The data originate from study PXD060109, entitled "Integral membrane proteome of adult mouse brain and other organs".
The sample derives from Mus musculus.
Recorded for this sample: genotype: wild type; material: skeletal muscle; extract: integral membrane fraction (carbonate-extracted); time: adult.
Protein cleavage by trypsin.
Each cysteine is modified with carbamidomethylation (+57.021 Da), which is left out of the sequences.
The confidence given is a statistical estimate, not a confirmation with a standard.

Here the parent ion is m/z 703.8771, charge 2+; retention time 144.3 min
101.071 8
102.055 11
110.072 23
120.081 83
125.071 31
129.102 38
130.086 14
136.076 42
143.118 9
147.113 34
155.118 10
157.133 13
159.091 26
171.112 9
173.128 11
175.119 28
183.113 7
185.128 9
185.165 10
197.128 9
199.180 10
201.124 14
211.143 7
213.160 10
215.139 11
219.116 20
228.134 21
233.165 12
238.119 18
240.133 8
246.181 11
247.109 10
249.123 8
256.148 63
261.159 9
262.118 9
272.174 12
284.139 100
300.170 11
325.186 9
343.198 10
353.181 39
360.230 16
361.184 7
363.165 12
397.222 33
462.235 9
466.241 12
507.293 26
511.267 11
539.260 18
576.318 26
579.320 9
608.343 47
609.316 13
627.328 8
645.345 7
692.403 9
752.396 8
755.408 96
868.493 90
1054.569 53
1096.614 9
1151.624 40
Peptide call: [Formyl]-NLPWLFTFNVK - good
Monoisotopic mass: 1405.7394 Da; Mass error: +0.2 ppm; Explained intensity: 66%; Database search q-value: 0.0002; Protein match: Band 4.1-like protein 2 (Epb41l2, O70318); Stretches of unproven order: N1-L2, F8-N9
Labelled peaks:
- 147.113: y1 +K
- 246.181: y2 +V
- 507.293: y4 +FN
- 608.343: y5 +T
- 755.408: y6 +F
- 868.493: y7 +L
- 1054.569: y8 +W
- 1151.624: y9 +P
- 576.318: y9++
- 353.181: b3 +[Formyl]-NLP
- 539.260: b4 +W
- 129.102: y1-H2O
- 130.086: y1-NH3
- 343.198: y3-NH3
- 238.119: b2-H2O
- 228.134: a2
- 325.186: a3
- 511.267: a4
- 211.143: internal LP
- 233.165: internal LF-CO
- 249.123: internal FT
- 261.159: internal LF
- 262.118: internal FN
- 272.174: internal WL-CO
- 284.139: internal PW
- 300.170: internal WL
- 363.165: internal TFN
- 397.222: internal LPW
- 462.235: internal TFNV
- 120.081: immonium F
- 159.091: immonium W